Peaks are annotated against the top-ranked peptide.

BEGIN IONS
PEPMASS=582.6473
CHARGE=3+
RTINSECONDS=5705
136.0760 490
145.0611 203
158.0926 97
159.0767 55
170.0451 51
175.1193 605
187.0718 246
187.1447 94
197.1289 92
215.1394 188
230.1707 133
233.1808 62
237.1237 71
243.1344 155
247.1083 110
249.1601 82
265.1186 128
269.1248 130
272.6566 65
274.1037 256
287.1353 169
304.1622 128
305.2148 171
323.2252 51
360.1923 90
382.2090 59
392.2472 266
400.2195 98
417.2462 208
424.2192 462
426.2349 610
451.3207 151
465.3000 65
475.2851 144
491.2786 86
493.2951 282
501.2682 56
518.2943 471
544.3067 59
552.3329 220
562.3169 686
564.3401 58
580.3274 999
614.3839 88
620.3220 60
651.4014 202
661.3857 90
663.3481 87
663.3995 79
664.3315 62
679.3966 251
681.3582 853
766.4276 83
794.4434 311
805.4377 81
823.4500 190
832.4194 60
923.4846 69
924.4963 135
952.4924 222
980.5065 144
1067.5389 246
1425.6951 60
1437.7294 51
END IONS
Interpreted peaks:
  136.08 immonium Y
  145.06 int SG
  158.09 y(1)-NH3
  159.08 int GE-CO
  175.12 y(1)
  187.07 int GE
  187.14 int TL-CO
  197.13 int TL-H2O
  215.14 int TL
  237.12 int YT-CO
  243.13 int EI
  247.11 int YT-H2O
  265.12 int YT
  274.10 int SGE
  287.14 y(2)-NH3
  304.16 y(2)
  305.21 intact tag
  392.25 b(1)
  400.22 y(3)-NH3
  417.25 y(3)
  465.30 a(2)
  475.29 b(2)-H2O
  493.30 b(2)
  501.27 y(4)-NH3
  518.29 y(4)
  552.33 a(3)
  562.32 b(3)-H2O
  580.33 b(3)
  651.40 a(4)
  661.39 b(4)-H2O
  663.35 y(5)-H2O
  664.33 y(5)-NH3
  679.40 b(4)
  681.36 y(5)
  766.43 b(5)
  794.44 y(6)
  805.44 b(6)-H2O
  823.45 b(6)
  923.48 y(7)
  924.50 a(7)
  952.49 b(7)
  980.51 y(8)
  1067.54 y(9)
Best candidate: (tmtpro)-STSVSGEIYTLER
Probability: 0.99
Modifications: a TMTpro tag on the N-terminus
Chemical formula: C69[13C]7H125N17[15N]2O27
Precursor error: +1.9 ppm
From protein: Regulating synaptic membrane exocytosis protein 1 (Rims1, Q9JIR4)

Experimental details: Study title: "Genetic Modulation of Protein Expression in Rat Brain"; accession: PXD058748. Taxonomy: Rattus norvegicus. Conditions of this sample: material: whole brain. Protease: trypsin. Note that the data were acquired on Orbitrap Fusion with HCD fragmentation.